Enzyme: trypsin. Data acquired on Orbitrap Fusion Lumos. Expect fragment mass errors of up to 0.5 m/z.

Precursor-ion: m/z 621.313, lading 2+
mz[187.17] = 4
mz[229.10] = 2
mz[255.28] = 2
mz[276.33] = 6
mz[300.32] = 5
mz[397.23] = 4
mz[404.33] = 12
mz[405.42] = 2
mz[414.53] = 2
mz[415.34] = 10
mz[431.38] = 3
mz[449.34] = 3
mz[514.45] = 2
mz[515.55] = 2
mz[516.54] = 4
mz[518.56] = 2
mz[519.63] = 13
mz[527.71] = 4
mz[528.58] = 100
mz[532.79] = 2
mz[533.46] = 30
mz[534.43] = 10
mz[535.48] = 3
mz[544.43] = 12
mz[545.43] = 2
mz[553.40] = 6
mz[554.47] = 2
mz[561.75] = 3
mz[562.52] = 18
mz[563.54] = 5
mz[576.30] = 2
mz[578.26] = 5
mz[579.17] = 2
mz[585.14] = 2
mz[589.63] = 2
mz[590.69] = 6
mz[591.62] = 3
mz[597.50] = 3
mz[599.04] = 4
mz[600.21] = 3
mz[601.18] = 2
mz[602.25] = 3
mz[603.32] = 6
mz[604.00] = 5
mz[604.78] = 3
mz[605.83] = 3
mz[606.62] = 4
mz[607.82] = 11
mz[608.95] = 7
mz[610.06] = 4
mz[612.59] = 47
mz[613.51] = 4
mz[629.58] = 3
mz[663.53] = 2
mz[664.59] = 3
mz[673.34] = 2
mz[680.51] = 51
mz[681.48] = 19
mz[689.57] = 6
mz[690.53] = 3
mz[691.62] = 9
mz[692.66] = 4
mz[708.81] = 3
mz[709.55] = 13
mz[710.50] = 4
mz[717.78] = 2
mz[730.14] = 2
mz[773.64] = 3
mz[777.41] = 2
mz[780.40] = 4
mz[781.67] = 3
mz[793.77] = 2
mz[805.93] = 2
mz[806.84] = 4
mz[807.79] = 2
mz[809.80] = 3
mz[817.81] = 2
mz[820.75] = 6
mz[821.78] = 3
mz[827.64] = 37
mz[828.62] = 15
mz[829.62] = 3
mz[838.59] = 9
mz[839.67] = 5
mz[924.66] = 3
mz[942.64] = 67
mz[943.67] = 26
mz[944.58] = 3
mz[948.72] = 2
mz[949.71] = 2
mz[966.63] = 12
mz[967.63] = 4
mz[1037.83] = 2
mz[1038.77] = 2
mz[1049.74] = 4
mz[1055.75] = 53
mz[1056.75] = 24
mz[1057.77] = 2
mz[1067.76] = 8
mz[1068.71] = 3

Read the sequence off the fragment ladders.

Precursor neutral mass is 1240.611 Da (m/z 621.313, charge state 2+).

y ladder as read from the C-terminus, with water plus a proton (19.018) as the base:
y2 276.33: +257.31 = possibly A + W, or E + K/Q, or R + T
y3 404.33: +128.00 = K/Q
y4 533.46: +129.13 = E
y5 680.51: +147.05 = F
y6 827.64: +147.13 = F
y7 942.64: +115.00 = D
y8 1055.75: +113.11 = L/I
From the last y ion up to MH+: 185.87 = possibly W, or A + D, or E + G, or S + V

Reading the b ions from the N-terminus, with a proton (1.007) as the start:
b? 300.32: +299.31 = possibly L/I + W
b? 415.34: +115.02 = D
b? 562.52: +147.18 = F
b? 709.55: +147.03 = F
b? 838.59: +129.04 = E
b? 966.63: +128.04 = K/Q
b? 1067.76: +101.13 = T
The gap from the last b ion to the whole peptide (MH+, less water) is 155.85, which corresponds to R

Sequence with mass gaps: [185.87]LDFFE(K/Q)TR. L stands for leucine or isoleucine, which have the same mass.

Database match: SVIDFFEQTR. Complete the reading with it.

185.87 = SV (calculated 186.100)
Its calculated mass is 1240.609 Da, and the precursor gives 1240.611.

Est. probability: 0.99
Fragment ions: 276.33 (y2), 404.33 (y3), 533.46 (y4), 680.51 (y5), 827.64 (y6), 942.64 (y7), 1055.75 (y8), 528.58 (y8²⁺), 300.32 (b3), 415.34 (b4), 562.52 (b5), 709.55 (b6), 838.59 (b7), 966.63 (b8), 1067.76 (b9), 663.53 (y5-NH3), 924.66 (y7-H2O), 519.63 (y8-H2O²⁺), 544.43 (b5-H2O), 691.62 (b6-H2O), 948.72 (b8-H2O), 949.71 (b8-NH3), 1049.74 (b9-H2O), 612.59 (prec-H2O²⁺), 405.42 (y3 13C), 534.43 (y4 13C), 545.43 (b5-H2O 13C), 563.54 (b5 13C), 681.48 (y5 13C), 692.66 (b6-H2O 13C), 710.50 (b6 13C), 828.62 (y6 13C), 839.67 (b7 13C), 943.67 (y7 13C), 967.63 (b8 13C), 1056.75 (y8 13C), 1068.71 (b9 13C)